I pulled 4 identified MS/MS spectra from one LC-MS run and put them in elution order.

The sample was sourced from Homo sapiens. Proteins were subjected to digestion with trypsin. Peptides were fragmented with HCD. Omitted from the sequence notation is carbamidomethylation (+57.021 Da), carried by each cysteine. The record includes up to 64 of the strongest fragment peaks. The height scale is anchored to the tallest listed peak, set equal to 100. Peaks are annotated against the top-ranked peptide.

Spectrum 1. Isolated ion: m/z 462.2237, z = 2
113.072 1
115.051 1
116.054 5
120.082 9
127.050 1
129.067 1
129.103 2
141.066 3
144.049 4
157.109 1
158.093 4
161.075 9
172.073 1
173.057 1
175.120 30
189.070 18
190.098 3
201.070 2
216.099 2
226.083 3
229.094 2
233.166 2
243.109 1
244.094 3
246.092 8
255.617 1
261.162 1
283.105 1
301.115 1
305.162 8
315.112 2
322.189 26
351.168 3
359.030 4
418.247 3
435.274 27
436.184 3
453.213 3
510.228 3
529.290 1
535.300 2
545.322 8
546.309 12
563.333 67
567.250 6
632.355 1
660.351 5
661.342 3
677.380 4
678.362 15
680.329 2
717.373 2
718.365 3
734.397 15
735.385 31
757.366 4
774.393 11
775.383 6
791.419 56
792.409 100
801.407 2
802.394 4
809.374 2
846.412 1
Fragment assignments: 175.120 y1 +R, 322.189 y2 +F, 435.274 y3 +L, 563.333 y4 +Q, 678.362 y5 +N(deam), 735.385 y6 +G, 792.409 y7 +G, 189.070 b2 +MG, 246.092 b3 +G, 157.109 y1-18, 158.093 y1-17, 305.162 y2-17, 418.247 y3-17, 545.322 y4-18, 546.309 y4-17, 775.383 y7-17, 161.075 a2, 115.051 internal GG, 173.057 internal GN(deam), 216.099 internal N(deam)Q-28, 233.166 internal LF-28, 244.094 internal N(deam)Q, 261.162 internal LF, 301.115 internal GN(deam)Q, 120.082 F immonium
Top hit: MGGN(deam)QLFR (secure)
Formula: C39H62N12O12S
Precursor error: -0.3 ppm
Explained intensity: 70%
Stretches of unproven order: none

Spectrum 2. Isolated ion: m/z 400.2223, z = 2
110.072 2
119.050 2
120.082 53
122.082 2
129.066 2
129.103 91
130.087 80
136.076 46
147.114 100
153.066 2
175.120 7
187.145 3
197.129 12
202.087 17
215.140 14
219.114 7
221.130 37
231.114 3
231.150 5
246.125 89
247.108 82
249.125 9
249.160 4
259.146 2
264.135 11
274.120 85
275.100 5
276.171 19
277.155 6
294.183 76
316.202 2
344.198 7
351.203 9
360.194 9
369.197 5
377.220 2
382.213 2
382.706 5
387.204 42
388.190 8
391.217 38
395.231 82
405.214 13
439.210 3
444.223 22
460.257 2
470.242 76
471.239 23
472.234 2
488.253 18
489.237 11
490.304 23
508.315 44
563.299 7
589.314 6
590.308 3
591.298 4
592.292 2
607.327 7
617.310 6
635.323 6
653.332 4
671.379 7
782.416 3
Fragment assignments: 147.114 y1 +K, 294.183 y2 +F, 395.231 y3 +T, 508.315 y4 +L, 671.379 y5 +Y, 405.214 b3 +QYL, 653.332 b5 +TF, 129.103 y1-18, 130.087 y1-17, 276.171 y2-18, 277.155 y2-17, 490.304 y4-18, 274.120 b2-18, 387.204 b3-18, 388.190 b3-17, 488.253 b4-18, 489.237 b4-17, 635.323 b5-18, 264.135 a2, 377.220 a3, 391.217 parent-18^2, 187.145 internal LT-28, 197.129 internal LT-18, 215.140 internal LT, 221.130 internal TF-28, 231.114 internal TF-18, 249.125 internal TF, 120.082 F immonium, 136.076 Y immonium
Top hit: QYLTFK (secure)
Formula: C39H58N8O10
Precursor error: +3.1 ppm
Explained intensity: 68%
Stretches of unproven order: none

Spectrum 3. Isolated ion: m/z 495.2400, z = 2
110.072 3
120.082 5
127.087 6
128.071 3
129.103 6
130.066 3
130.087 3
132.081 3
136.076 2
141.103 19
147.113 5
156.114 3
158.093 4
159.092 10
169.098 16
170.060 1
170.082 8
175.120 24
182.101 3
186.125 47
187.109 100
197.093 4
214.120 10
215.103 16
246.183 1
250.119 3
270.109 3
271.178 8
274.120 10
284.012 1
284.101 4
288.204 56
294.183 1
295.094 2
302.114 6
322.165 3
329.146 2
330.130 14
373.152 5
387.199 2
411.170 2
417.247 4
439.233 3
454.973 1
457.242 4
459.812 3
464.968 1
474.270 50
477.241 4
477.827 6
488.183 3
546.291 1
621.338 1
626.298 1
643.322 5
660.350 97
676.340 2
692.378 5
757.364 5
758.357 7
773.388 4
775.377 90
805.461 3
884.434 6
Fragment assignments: 175.120 y1 +R, 288.204 y2 +I, 417.247 y3 +E, 474.270 y4 +G, 660.350 y5 +W, 775.377 y6 +D, 215.103 b2 +N(deam)V, 330.130 b3 +D, 158.093 y1-17, 271.178 y2-17, 457.242 y4-17, 643.322 y5-17, 322.165 y5-17^2, 757.364 y6-18, 758.357 y6-17, 197.093 b2-18, 187.109 a2, 274.120 internal DW-28, 302.114 internal DW, 373.152 internal WGE, 488.183 internal DWGE, 159.092 W immonium
Top hit: N(deam)VDWGEIR (secure)
Formula: C43H64N12O15
Precursor error: +4.1 ppm
Explained intensity: 71%
Stretches of unproven order: N1-V2

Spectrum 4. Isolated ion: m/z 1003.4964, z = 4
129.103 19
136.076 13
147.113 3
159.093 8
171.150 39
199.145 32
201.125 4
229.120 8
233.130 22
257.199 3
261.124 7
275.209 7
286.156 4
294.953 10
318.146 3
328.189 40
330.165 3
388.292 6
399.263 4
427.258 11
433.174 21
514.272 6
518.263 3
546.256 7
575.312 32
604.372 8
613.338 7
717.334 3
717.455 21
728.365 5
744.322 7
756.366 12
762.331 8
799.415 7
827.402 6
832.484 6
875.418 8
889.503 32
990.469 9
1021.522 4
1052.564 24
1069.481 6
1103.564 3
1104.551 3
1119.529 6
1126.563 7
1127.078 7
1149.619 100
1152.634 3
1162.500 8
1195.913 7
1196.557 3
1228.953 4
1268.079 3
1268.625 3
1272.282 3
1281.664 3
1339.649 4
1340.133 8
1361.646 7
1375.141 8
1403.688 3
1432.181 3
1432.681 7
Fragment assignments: 147.113 y1 +K, 275.209 y2 +K, 388.292 y3 +L, 604.372 y5 +SE, 717.455 y6 +I, 832.484 y7 +D, 889.503 y8 +G, 1052.564 y9 +Y, 1149.619 y10 +P, 575.312 y10^2, 1281.664 y22^2, 199.145 b2 +VV, 328.189 b3 +E, 427.258 b4 +V, 613.338 b5 +W, 799.415 b6 +W, 1375.141 b22^2, 129.103 y1-18, 257.199 y2-18, 171.150 a2, 399.263 a4, 201.125 internal IS, 229.120 internal VE, 233.130 internal PY-28, 261.124 internal PY, 286.156 internal VW, 318.146 internal PYG, 330.165 internal ISE, 433.174 internal PYGD, 514.272 internal VEVW, 546.256 internal PYGDI, 136.076 Y immonium, 159.093 W immonium
Top hit: VVEVWWDEYKDYFYASRPESQALPYGDISELKK (secure)
Formula: C188H268N42O56
Precursor error: +3.8 ppm
Explained intensity: 75%
Stretches of unproven order: D7-D11, Y12-A22, S29-E30